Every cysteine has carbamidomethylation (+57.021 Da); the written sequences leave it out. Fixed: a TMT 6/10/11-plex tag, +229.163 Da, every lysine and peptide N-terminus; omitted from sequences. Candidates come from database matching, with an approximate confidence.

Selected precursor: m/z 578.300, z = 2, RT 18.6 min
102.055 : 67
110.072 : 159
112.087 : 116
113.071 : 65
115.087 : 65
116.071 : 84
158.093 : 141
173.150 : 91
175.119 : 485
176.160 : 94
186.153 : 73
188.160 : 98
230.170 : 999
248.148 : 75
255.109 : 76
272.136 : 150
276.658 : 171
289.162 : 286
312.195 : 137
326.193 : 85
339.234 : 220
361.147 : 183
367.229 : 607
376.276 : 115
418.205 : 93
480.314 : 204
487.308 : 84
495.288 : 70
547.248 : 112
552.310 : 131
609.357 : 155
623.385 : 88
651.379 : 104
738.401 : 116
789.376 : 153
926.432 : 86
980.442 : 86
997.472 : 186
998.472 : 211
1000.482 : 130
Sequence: HLEEENR
Match confidence: probable
Close rivals: nothing close
Theoretical neutral mass: 1154.5883 Da; Backbone bonds with an ion: 6 of 6; From protein: Methylglutaconyl-CoA hydratase, mitochondrial (Auh, Q9JLZ3); Residues: 56-62; Species: Mus musculus
Labelled peaks:
- y1, 175.119
- y2, 289.162
- y3, 418.205
- y4, 547.248
- y6, 789.376
- b1, 367.229
- b2, 480.314
- b3, 609.357
- b4, 738.401
- y1-NH3, 158.093
- y2-NH3, 272.136
- a1, 339.234
- immonium E, 102.055
- immonium H, 110.072
- immonium R-NH3, 112.087
- tag ion, 230.170

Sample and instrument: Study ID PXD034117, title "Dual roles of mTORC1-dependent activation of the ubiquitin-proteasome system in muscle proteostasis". Source species: Mus musculus. The protein sample was treated with trypsin for digestion. Data acquired on Q Exactive HF.